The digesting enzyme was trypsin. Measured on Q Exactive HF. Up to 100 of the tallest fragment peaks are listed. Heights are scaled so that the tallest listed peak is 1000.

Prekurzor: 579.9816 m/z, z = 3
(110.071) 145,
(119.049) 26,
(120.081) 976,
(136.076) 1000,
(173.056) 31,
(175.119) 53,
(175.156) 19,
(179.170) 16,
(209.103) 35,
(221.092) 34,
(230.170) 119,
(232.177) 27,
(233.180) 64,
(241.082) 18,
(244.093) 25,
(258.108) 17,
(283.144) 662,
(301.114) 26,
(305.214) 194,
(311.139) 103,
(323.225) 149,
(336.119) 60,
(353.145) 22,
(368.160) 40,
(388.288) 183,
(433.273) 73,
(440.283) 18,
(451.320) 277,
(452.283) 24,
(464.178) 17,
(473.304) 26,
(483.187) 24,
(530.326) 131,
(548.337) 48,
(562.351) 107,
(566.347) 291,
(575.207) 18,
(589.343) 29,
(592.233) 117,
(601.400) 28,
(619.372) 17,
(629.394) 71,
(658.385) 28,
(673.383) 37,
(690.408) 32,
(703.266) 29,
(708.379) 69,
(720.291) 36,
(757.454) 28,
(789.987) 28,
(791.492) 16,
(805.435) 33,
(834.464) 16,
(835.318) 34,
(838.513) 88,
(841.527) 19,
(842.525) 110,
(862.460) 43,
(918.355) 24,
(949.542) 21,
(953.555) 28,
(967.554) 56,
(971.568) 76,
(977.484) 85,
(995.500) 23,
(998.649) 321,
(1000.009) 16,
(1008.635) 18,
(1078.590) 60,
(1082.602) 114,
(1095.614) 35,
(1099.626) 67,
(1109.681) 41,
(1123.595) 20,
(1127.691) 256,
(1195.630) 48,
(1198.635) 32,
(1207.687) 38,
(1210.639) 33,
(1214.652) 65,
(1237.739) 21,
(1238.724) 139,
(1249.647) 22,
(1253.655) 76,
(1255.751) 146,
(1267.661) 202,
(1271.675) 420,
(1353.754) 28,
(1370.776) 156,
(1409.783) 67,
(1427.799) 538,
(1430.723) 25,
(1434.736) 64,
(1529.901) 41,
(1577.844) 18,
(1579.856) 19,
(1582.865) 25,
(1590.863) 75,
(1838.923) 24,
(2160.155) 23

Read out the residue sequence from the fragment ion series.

The precursor ion at m/z 579.9816 carries charge 3+, so its neutral mass is 1736.923 Da.

y series | from C-terminus | start H2O + H+ (19.018):
y1 451.320: +432.302 = K(+304.21)
y2 566.347: +115.027 = D
y3 998.649: +432.302 = K(+304.21)
y4 1127.691: +129.042 = E
y5 1255.751: +128.060 = Q
y6 1370.776: +115.025 = D
y7 1427.799: +57.023 = G
y8 1590.863: +163.064 = Y
How far from the last y ion to MH+? 147.07 = F

We read the b series from the N-terminus, starting from a proton (1.007):
b2 311.139: +310.132 = a mass that would fit F + Y
b3 368.160: +57.021 = G
b4 483.187: +115.027 = D

Matched to FYGDQEK(+304.21)DK(+304.21), 1736.923 Da calc.

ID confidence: 0.99
Fragment matches: 120.081 is imm(F) | 136.076 is imm(Y) | 173.056 is internal GD | 221.092 is internal YG | 244.093 is internal DQ | 258.108 is internal QE | 283.144 is a2 | 301.114 is internal GDQ | 305.214 is cleaved tag | 311.139 is b2 | 336.119 is internal YGD | 368.160 is b3 | 451.320 is y1 | 464.178 is internal YGDQ | 483.187 is b4 | 548.337 is y2-H2O | 562.351 is internal EK(+304.21) | 566.347 is y2 | 619.372 is y5-H2O²⁺ | 690.408 is internal QEK(+304.21) | 805.435 is internal DQEK(+304.21) | 998.649 is y3 | 1109.681 is y4-H2O | 1127.691 is y4 | 1237.739 is y5-H2O | 1238.724 is y5-NH3 | 1255.751 is y5 | 1353.754 is y6-NH3 | 1370.776 is y6 | 1409.783 is y7-H2O | 1427.799 is y7 | 1590.863 is y8